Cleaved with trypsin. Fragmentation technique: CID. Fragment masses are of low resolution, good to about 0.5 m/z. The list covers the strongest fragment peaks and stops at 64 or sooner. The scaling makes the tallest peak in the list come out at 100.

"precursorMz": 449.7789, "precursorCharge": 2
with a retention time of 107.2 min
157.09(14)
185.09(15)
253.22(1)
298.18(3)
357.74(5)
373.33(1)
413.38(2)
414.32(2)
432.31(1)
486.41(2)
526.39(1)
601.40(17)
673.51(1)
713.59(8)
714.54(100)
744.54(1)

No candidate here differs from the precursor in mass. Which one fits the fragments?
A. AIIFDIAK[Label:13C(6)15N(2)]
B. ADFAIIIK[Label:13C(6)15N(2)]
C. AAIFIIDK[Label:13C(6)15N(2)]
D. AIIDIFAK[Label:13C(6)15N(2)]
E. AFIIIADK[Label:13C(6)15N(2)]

AIIDIFAK[Label:13C(6)15N(2)], option D.

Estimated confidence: very high, 99%
Explained peaks: 714.54 (y6); 601.40 (y5); 185.09 (b2); 157.09 (a2); 357.74 (y6++); 298.18 (b3); 486.41 (y4); 414.32 (y7++); 413.38 (b4); 373.33 (y3); 744.54 (b7); 526.39 (b5); 673.51 (b6)